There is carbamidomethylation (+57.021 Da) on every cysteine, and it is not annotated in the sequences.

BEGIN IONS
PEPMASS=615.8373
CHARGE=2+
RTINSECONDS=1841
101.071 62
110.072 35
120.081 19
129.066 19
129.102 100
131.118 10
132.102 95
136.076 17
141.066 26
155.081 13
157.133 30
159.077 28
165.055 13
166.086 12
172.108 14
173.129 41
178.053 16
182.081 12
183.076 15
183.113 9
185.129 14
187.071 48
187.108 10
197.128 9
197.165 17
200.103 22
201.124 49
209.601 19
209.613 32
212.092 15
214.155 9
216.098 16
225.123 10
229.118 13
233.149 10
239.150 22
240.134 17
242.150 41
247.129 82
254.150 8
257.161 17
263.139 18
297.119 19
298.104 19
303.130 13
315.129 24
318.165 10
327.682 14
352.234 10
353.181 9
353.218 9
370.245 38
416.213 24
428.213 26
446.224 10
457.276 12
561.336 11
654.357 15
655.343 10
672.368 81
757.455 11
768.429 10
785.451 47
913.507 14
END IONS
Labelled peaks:
132.102	y1 +L
247.129	y2 +D
318.165	y3 +A
446.224	y4 +Q
257.161	b2 +KQ
370.245	b3 +I
457.276	b4 +S
672.368	b6 +SQ
785.451	b7 +I
913.507	b8 +Q
229.118	y2-18
428.213	y4-18
239.150	b2-18
240.134	b2-17
352.234	b3-18
353.218	b3-17
654.357	b6-18
655.343	b6-17
327.682	b6-18^2
768.429	b7-17
757.455	a7
303.130	int(SSQ)
315.129	int(QAD)
416.213	int(QISS)
101.071	imm Q
Candidate peptides:
- KQISSQIQADL: 99%
Modifications: none; Elemental formula: C52H91N15O19; Theoretical neutral mass: 1229.6616 Da; Error: -1.2 ppm; Matched intensity: 45%; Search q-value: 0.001; Residues the ladder does not order: K1-Q2, S5-Q6

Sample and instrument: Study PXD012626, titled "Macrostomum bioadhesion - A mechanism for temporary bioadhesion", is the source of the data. Biological source: Macrostomum lignano. Proteolytic enzyme: chymotrypsin. MS2 spectra: HCD, acquired on Q Exactive.